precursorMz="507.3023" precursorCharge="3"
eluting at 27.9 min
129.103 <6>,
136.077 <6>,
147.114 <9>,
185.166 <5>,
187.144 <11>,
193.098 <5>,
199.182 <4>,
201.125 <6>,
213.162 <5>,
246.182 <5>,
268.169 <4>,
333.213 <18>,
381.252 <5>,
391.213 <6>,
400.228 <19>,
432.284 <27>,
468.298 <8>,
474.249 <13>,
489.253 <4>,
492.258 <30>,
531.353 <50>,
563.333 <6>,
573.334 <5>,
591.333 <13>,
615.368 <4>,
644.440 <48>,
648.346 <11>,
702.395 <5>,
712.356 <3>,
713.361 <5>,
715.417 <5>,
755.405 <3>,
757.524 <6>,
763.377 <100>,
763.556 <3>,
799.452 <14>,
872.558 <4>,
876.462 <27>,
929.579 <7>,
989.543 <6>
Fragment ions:
y1 +K 147.114
y2 +V 246.182
y3 +S 333.213
y4 +V 432.284
y5 +V 531.353
y6 +I 644.440
y7 +I 757.524
y8 +D 872.558
y9 +G 929.579
b3 +RYA 391.213
b4 +T 492.258
b5 +V 591.333
b6 +G 648.346
b7 +D 763.377
b8 +I 876.462
b9 +I 989.543
y1-H2O 129.103
b4-H2O 474.249
a5 563.333
internal-IV-CO 185.166
internal-TV 201.125
internal-IV 213.162
immonium Y 136.077
Call: RYATVGDIIVVSVK
How sure: 99%
Mods: none | Elemental formula: C69H118N18O20 | Monoisotopic mass: 1518.8770 Da | Error: +5.3 ppm | Matched intensity: 79% | Cleavages seen: 11 of 13 | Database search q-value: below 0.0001 | Residues the ladder does not order: R1-A3

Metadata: Experimental condition: material: cells; genotype: wild type; treatment: electron donor: ethanol; dose: 20 mM; medium: sulfate basal medium with cobalt and vitamin B12; time: mid-exponential phase. Proteins were subjected to digestion with trypsin. Instrument: Orbitrap Exploris 480, HCD.